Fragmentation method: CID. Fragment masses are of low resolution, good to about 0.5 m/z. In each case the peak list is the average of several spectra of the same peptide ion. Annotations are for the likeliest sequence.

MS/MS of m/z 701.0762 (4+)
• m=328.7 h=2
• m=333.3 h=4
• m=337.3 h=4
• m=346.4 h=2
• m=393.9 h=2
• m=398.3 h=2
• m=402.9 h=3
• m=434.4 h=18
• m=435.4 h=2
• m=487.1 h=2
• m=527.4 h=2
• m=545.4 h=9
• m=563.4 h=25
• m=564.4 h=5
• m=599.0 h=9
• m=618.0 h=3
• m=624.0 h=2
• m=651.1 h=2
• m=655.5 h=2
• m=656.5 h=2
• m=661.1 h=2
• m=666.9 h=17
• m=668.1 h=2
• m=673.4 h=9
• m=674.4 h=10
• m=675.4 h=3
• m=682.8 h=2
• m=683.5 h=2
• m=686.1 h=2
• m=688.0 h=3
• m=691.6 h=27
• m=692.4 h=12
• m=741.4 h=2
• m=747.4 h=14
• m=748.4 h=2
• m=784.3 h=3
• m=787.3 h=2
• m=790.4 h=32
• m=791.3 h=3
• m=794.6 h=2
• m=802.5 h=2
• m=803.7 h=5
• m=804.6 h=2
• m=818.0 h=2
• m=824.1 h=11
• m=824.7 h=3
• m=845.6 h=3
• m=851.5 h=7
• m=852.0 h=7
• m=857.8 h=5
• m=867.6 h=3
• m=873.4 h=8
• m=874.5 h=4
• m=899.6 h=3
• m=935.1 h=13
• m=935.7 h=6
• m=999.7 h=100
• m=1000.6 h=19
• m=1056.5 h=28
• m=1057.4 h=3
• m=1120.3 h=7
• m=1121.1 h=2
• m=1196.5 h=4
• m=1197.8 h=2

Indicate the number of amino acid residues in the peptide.
24 residues in total.

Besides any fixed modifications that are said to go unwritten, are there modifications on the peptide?
Affirmative: carbamidomethylation on C8 and carbamidomethylation on C12.

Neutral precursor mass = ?
By the relation M = (m/z − 1.00728) × 4, M is 2800.276 Da.

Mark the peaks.
y3 333.3; y4 434.4; y4 M+1 435.4; y5-H2O 545.4; y5 563.4; y5 M+1 564.4; b10++ 599.0; b17+++ 666.9; y6-H2O 673.4; y6-NH3 674.4; y6-NH3 M+1 675.4; y6 691.6; y6 M+1 692.4; b19+++ 747.4; b20+++ 790.4; y14++ 803.7; b21+++ 824.1; y22+++ 873.4; b15++ 899.6; b16++ 935.1; b17++ 999.7; b19++ 1120.3

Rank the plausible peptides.
IAQLESHC(+57.02)QEPC(+57.02)KDTAEIQETTGR - near certain, 99%

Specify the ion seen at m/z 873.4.
The signal at m/z 873.4 corresponds to y22+++, namely the last 22 residues (QLESHCQEPCKDTAEIQETTGR), charge 3+.

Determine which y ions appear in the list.
y3, y4, y5, y6, y14 and y22.

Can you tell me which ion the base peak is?
m/z 999.7 is labelled b17++, which refers to the first 17 residues (IAQLESHCQEPCKDTAE), charge 2+.

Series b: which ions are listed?
b10, b15, b16, b17, b19, b20 and b21.